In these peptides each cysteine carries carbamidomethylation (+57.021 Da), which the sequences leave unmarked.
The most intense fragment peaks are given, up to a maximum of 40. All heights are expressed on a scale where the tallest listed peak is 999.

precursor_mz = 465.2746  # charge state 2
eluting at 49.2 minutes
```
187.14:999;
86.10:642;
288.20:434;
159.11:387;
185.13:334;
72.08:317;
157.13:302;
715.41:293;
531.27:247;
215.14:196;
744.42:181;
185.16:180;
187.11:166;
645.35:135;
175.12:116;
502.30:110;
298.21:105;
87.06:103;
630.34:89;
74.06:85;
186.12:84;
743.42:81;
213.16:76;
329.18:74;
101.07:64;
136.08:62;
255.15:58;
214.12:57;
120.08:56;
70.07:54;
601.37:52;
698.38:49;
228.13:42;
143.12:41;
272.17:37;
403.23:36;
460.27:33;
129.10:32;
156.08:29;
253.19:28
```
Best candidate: TLNVVDIR
Chance of being right: 99%
Modifications: none; Theoretical neutral mass: 928.5342 Da; Intensity explained: 57%; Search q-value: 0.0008
Identified fragments:
72.08	imm. V
74.06	a1
86.10	imm. L/I
87.06	imm. N
175.12	y1
186.12	internal NV-CO
187.14	a2
214.12	internal NV
215.14	b2
228.13	internal LN
288.20	y2
329.18	b3
403.23	y3
502.30	y4
601.37	y5
698.38	y6-NH3
715.41	y6

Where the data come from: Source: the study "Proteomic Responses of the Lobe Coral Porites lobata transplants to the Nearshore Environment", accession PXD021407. Organism(s): Porites lobata. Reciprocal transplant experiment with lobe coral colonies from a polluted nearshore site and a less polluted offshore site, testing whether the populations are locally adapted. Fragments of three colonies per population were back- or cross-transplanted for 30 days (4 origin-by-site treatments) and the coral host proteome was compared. Recorded for this sample: material: coral fragment; extract: host S9 post-mitochondrial protein fraction, tryptic digest. The protein sample was treated with trypsin for digestion. How were the spectra acquired? On Q Exactive, using HCD.